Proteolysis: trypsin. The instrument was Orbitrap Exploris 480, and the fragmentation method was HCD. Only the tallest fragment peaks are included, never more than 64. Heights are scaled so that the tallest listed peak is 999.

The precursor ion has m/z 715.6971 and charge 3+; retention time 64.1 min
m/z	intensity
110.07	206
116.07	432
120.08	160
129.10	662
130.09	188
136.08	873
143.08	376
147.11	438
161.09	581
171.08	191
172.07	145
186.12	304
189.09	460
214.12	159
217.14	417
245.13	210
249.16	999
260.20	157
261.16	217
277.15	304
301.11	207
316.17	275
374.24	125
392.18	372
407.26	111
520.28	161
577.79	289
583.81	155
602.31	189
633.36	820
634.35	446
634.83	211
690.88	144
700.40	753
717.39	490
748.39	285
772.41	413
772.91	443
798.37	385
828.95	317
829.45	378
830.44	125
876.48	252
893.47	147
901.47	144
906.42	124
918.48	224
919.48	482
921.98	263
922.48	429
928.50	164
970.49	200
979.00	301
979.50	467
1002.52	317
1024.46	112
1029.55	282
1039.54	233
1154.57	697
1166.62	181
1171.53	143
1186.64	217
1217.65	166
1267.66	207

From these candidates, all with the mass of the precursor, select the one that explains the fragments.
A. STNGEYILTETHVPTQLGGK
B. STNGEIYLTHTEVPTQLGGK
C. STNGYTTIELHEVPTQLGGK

B; STNGEIYLTHTEVPTQLGGK. The b and y ion matches total 13 for A, 16 for B and 9 for C.

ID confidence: 99%
Marked peaks:
y1 147.11
y3 261.16
y4 374.24
y7 700.40
y9 928.50
y10 1029.55
y11 1166.62
y11++ 583.81
y12 1267.66
y13++ 690.88
y14++ 772.41
y15++ 828.95
y16++ 893.47
y17++ 921.98
y18++ 979.00
b2 189.09
y1-H2O 129.10
y1-NH3 130.09
y2-H2O 186.12
y18-NH3++ 970.49
b2-H2O 171.08
a2 161.09
internal-NGE 301.11
Imm-H 110.07
Imm-Y 136.08
y14++ 13C 772.91
y15++ 13C 829.45
y17++ 13C 922.48
y18++ 13C 979.50
Probably mixed in: YIDYKDPEFLK/2 at m/z 715.86, with y2 260.20, b2 277.15, b3 392.18, y3 407.26, y5 633.36, y6 748.39, b6 798.37, y7 876.48, b8 1024.46, y8 1039.54, y9 1154.57, b9 1171.53